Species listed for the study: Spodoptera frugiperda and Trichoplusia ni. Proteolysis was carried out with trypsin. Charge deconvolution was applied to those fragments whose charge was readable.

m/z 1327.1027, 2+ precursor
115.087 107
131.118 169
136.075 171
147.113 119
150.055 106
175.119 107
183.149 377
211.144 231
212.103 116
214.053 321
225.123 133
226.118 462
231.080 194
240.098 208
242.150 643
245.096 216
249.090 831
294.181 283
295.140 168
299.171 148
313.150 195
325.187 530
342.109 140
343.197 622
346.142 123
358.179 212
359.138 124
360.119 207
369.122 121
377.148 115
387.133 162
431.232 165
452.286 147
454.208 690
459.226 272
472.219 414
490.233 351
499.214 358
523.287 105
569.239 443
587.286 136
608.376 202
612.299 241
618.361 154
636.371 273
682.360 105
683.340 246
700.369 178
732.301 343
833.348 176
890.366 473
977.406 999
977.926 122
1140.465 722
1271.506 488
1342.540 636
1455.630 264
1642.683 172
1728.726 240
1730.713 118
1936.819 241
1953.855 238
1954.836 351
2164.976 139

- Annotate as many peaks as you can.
  147.11 is y1 +K | 294.18 is y2 +F | 454.21 is y3 +C[Carbamidomethyl] | 569.24 is y4 +D | 732.30 is y5 +Y | 833.35 is y6 +T | 890.37 is y7 +G | 977.41 is y8 +S | 1140.47 is y9 +Y | 1271.51 is y10 +M | 1342.54 is y11 +A | 1455.63 is y12 +I | 1728.73 is y15 +SGE | 242.15 is b2 +LQ | 343.20 is b3 +T | 490.23 is b4 +M[Oxidation] | 587.29 is b5 +P | 700.37 is b6 +L | 1936.82 is y17-17 | 225.12 is b2-17 | 325.19 is b3-18 | 472.22 is b4-18 | 523.29 is b5-64 | 636.37 is b6-64 | 682.36 is b6-18 | 683.34 is b6-17 | 183.15 is int PL-28 | 211.14 is int PL | 226.12 is int PQ | 231.08 is int TM[Oxidation]-18 | 245.10 is int M[Oxidation]P | 249.09 is int TM[Oxidation] | 295.14 is int PQS-18 | 313.15 is int PQS | 346.14 is int TM[Oxidation]P | 358.18 is int M[Oxidation]PL | 359.14 is int QTM[Oxidation]-18 | 377.15 is int QTM[Oxidation] | 459.23 is int TM[Oxidation]PL | 499.21 is int PQSGE | 612.30 is int PQSGEI | 136.08 is imm Y

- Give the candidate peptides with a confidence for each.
  LQTM[Oxidation]PLPQSGEIAMYSGTYDC[Carbamidomethyl]FK (prob. 0.99)